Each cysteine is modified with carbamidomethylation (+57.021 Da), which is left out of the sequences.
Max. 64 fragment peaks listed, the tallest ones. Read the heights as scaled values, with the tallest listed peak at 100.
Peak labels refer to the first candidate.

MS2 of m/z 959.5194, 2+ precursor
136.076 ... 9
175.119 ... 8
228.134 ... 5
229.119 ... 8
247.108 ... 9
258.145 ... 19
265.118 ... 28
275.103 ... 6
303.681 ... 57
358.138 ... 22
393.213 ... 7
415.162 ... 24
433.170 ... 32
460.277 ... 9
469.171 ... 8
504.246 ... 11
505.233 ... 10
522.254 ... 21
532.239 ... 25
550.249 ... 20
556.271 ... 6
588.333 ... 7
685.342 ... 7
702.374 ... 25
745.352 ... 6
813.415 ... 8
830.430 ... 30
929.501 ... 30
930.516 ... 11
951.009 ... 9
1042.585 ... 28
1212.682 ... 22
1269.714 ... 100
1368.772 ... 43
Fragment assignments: 460.28 = y4 | 588.33 = y5 +Q | 702.37 = y6 +N | 830.43 = y7 +Q | 929.50 = y8 +V | 1042.59 = y9 +L | 1212.68 = y11 +GL | 1269.71 = y12 +G | 1368.77 = y13 +V | 550.25 = b5 | 685.34 = y6-NH3 | 813.42 = y7-NH3 | 275.10 = b2-H2O | 433.17 = b4-H2O | 532.24 = b5-H2O | 745.35 = b8-H2O | 265.12 = a2 | 522.25 = a5 | 951.01 = precursor-NH3++ | 228.13 = int(VQ) | 258.15 = int(TGV) | 136.08 = Y immonium
Rank 1: EYTGVVGGLLVQNQDVVK
Est. probability: 99%
Could also be: none found
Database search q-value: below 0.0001
Source protein: Bifunctional purine biosynthesis protein PurH (purH, Q8DWK8)
Stretches of unproven order: E1-V5, G8-L9, D15-K18

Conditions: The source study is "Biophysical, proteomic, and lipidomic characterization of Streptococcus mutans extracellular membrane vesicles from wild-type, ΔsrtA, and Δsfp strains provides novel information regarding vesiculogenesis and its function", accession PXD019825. The origin of the sample is Streptococcus mutans serotype C. Sample details: material: cytoplasmic membrane; medium: Terleckyj defined medium; genotype: wild type. The protein sample was treated with trypsin for digestion. Tandem mass spectra were obtained on Q Exactive HF.